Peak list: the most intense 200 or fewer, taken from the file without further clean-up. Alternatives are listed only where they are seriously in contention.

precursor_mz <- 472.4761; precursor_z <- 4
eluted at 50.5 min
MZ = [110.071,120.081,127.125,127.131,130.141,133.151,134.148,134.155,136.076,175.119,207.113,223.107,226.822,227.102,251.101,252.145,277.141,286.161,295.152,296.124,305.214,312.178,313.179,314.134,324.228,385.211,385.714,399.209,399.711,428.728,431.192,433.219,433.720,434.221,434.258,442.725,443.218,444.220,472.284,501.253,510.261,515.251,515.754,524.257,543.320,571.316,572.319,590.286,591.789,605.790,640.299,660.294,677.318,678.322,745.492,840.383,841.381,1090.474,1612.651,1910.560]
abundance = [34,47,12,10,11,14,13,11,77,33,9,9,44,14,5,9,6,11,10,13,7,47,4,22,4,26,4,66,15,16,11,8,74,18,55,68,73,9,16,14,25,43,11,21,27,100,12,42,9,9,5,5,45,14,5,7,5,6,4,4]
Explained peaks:
175.119: y_1
312.178: y_2
443.218: y_3
590.286: y_4
677.318: y_5
840.383: y_6
1090.474: y_8
434.258: b_1
571.316: b_2
286.161: b_2++
399.209: b_4++
442.725: b_5++
524.257: b_6++
605.790: b_7++
295.152: y_2-NH3
660.294: y_5-NH3
433.720: b_5-H2O++
515.251: b_6-H2O++
640.299: b_8-H2O++
543.320: a_2
223.107: int SY-CO
227.102: int PE
251.101: int SY
296.124: int PES-H2O
314.134: int PES
110.071: imm H
120.081: imm F
136.076: imm Y
305.214: whole tag
127.125: reporter ion
127.131: reporter ion
130.141: reporter ion
133.151: reporter ion
134.148: reporter ion
134.155: reporter ion
313.179: y_2 M+1
399.711: b_4++ M+1
434.221: b_5-H2O++ M+1
444.220: y_3 M+1
515.754: b_6-H2O++ M+1
572.319: b_2 M+1
678.322: y_5 M+1
841.381: y_6 M+1
Candidate: (tmtpro)-EHPESYYSFMHR (very strong)
Modified residues: a TMTpro tag on the N-terminus
Monoisotopic mass: 1885.8742 Da
Precursor mass error: +0.6 ppm
Explained intensity: 84%
Cleavages seen: 10 of 11
Measured neutral mass: 1885.875 Da

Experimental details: Cleaved with trypsin. Tandem mass spectra were obtained on Orbitrap Fusion Lumos.